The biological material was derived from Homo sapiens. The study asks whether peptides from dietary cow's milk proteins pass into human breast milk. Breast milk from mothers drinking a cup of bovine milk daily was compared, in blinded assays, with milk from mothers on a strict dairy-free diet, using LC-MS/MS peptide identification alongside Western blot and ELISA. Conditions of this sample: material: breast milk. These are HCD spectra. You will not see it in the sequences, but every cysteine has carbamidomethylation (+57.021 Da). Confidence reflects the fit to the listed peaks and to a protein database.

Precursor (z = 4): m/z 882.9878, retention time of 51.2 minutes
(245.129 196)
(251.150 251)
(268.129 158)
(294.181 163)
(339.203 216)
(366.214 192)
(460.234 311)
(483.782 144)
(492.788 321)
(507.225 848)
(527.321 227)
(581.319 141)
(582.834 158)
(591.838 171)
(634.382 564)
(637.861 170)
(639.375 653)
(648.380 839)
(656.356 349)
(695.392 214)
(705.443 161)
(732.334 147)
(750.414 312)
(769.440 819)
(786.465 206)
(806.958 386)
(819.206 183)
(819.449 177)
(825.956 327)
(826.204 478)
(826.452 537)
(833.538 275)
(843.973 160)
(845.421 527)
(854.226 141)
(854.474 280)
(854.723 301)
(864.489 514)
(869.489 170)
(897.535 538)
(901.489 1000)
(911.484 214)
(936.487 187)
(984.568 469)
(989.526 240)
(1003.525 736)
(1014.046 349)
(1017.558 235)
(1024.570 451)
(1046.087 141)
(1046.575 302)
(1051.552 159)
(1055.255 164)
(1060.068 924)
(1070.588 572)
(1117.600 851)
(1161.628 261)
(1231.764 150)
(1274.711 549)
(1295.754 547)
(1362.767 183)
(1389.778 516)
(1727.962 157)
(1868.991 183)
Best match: GRVM(ox)PVLKSPTIPFFDPQIPKLTDLENLHLP
Estimated probability: 90%
Modified residues: oxidation on M4 | Molecular formula: C164H262N40O44S | Theoretical neutral mass: 3527.9214 Da | From protein: Beta-casein (CSN2, P05814) | Residues: 112-142 | Organism: Homo sapiens | Order taken from the database: G1-M4, P5-V6, P10-T11, P13-F15, P17-Q18, P20-L22, T23-N27, H29-P31
Peak labels: 901.489 (b16^2); 1060.068 (y18-H2O^2); 1117.600 (y19^2); 507.225 (int. PFFD); 648.380 (b12^2); 769.440 (b7); 639.375 (b12-H2O^2); 1070.588 (b19^2); 1274.711 (y11-H2O); 1295.754 (b12); 897.535 (b8); 1389.778 (y12); 864.489 (y15^2); 984.568 (b9); 806.958 (y14-H2O^2); 1014.046 (b18^2); 656.356 (b6); 492.788 (b9^2); 460.234 (b4); 833.538 (b8-CH4SO); 251.150 (int. LH); 1017.558 (b27^3); 339.203 (int. PQI); 695.392 (y12^2); 245.129 (int. PF); 366.214 (y3); 591.838 (b11^2); 637.861 (y11-H2O^2); 1055.255 (b28^3); 705.443 (b7-CH4SO); 843.973 (b15^2); 1051.552 (y9); 582.834 (b11-H2O^2); 1727.962 (y15); 732.334 (int. PFFDPQ); 483.782 (b9-H2O^2)